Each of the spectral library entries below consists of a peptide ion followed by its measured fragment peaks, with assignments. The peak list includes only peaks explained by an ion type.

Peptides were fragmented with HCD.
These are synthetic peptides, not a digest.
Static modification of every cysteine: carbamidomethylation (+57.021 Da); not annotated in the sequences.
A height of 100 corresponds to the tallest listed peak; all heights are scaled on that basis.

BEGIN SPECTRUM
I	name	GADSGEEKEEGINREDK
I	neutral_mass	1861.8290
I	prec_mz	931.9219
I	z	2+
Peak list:
101.071 = 11 a2
129.065 = 31 b2
129.102 = 44 y1-H2O
187.071 = 15 int(AD)
244.093 = 32 b3
259.092 = 18 int(EE)
262.139 = 19 y2
274.103 = 16 int(ADS)
331.125 = 19 b4
517.188 = 14 b6
547.282 = 13 y4
661.326 = 28 y5
673.827 = 10 y11²⁺
728.314 = 10 b14-NH3²⁺
810.378 = 40 y14²⁺
831.436 = 54 y7
858.868 = 23 b16²⁺
859.370 = 31 y15-NH3²⁺
885.357 = 12 b9-H2O
903.371 = 10 b9
923.410 = 22 precursor-NH3²⁺
942.457 = 17 y8-H2O
943.440 = 29 y8-NH3
960.473 = 54 y8
1071.504 = 26 y9-H2O
1089.518 = 100 y9
1217.599 = 52 y10
1346.651 = 29 y11
1532.708 = 15 y13
END SPECTRUM
Confidence: very strong